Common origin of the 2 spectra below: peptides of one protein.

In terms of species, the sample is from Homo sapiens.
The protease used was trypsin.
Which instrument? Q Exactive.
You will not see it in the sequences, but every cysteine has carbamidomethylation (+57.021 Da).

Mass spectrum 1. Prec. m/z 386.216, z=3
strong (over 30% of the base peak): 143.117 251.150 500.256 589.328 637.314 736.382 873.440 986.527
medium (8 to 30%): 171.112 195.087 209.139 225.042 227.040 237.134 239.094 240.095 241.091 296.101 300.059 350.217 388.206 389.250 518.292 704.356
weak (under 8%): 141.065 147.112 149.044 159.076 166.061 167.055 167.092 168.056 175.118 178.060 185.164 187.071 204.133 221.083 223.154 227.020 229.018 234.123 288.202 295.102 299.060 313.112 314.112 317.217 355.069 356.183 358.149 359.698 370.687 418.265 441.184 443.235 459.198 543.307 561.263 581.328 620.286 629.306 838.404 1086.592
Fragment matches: 175.118 y1 +R, 443.235 y5, 500.256 y6 +G, 637.314 y7 +H, 736.382 y8 +V, 873.440 y9 +H, 986.527 y10 +L, 171.112 b2 +AV, 620.286 y7-NH3, 143.117 a2, 167.092 int(HG-CO), 195.087 int(HG), 209.139 int(HV-CO), 223.154 int(LH-CO), 237.134 int(HV), 251.150 int(LH), 350.217 int(VLH)
Best candidate: AVLHVHGGGGPR (0.99)

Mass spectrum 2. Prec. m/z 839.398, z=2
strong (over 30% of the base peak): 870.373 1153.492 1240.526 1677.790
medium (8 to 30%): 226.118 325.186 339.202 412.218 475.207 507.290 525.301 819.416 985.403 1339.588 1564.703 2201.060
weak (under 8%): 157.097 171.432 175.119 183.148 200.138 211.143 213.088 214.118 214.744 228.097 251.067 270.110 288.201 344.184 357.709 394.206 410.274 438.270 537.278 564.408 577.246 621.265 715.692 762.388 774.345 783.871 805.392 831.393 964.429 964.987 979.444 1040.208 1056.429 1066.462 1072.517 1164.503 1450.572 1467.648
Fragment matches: 175.119 y1 +R, 870.373 y7, 985.403 y8 +D, 1056.429 y9 +A, 1153.492 y10 +P, 577.246 y10^2, 1240.526 y11 +S, 1339.588 y12 +V, 1467.648 y13 +Q, 1564.703 y14 +P, 211.143 b2 +LP, 339.202 b3 +Q, 438.270 b4 +V, 525.301 b5 +S, 774.345 y14-NH3^2, 507.290 b5-H2O, 183.148 a2, 410.274 a4, 1677.790 prec, 226.118 int(PQ), 325.186 int(PQV), 412.218 int(PQVS)
Best candidate: LPQVSPADSGEYVCR (0.99)

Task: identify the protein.
Basement membrane-specific heparan sulfate proteoglycan core protein (HSPG2, P98160).